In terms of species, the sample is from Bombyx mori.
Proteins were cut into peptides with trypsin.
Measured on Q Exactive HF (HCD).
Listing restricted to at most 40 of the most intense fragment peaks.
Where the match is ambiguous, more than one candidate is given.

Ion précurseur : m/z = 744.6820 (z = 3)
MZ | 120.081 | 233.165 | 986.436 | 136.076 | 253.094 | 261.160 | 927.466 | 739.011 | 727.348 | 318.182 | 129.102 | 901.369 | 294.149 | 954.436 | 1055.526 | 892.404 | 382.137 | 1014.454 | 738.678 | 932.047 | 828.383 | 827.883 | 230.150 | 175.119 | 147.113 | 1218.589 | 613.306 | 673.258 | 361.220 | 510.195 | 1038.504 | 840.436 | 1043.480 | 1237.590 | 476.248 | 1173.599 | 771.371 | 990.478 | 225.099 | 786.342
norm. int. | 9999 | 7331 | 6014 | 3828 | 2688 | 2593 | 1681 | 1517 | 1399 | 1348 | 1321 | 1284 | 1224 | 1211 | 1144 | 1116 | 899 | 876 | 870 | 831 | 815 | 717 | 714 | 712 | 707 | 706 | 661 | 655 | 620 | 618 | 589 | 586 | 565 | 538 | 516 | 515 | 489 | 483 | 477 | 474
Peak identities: 136.076 = imm(Y), 253.094 = b(2), 927.466 = y(8), 739.011 = prec-NH3^3, 727.348 = y(6), 901.369 = b(7), 1055.526 = y(9), 382.137 = b(3), 1014.454 = b(8), 738.678 = prec-H2O^3, 175.119 = y(1), 1218.589 = y(10), 613.306 = y(5), 673.258 = b(5), 361.220 = y(3), 510.195 = b(4), 1038.504 = y(9)-NH3, 840.436 = y(7), 476.248 = y(4), 990.478 = y(16)^2, 225.099 = a(2), 786.342 = b(6)
Ranked matches:
- DHEQYIDLYQSINHDVSR (prob. 0.99)
Modified residues: none
Formula: C96H142N28O34
Theoretical neutral mass: 2231.0243 Da
Precursor mass error: -0.1 ppm
Explained intensity: 38%
Backbone bonds with an ion: 15 of 17
Precursor neutral mass: 2231.024 Da
Residues the ladder does not order: D1-H2, V16-S17